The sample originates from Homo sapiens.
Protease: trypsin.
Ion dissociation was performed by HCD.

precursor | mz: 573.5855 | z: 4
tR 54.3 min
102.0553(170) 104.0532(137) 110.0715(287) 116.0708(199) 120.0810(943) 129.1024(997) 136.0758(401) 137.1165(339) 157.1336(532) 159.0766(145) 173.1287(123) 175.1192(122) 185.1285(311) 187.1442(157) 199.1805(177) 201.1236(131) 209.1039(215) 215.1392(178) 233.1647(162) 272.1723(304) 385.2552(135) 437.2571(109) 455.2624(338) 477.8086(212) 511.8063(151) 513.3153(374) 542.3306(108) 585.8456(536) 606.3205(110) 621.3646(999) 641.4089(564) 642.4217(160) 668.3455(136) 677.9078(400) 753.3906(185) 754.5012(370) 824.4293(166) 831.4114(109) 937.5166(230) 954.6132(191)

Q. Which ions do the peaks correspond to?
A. y(1) (175.1192) | y(2) (272.1723) | y(3) (385.2552) | y(4) (513.3153) | y(5) (641.4089) | y(6) (754.5012) | y(8) (954.6132) | y(8)²⁺ (477.8086) | y(9)²⁺ (542.3306) | y(10)²⁺ (585.8456) | y(11)²⁺ (621.3646) | y(12)²⁺ (677.9078) | b(2) (185.1285) | b(8) (937.5166) | a(2) (157.1336) | int AS (159.0766) | int SL-CO (173.1287) | int SL (201.1236) | E immonium (102.0553) | F immonium (120.0810) | Y immonium (136.0758)

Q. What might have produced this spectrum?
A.
- LAKKYDAFLASESLIKQIPR (0.99)

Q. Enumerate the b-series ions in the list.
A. b2 and b8.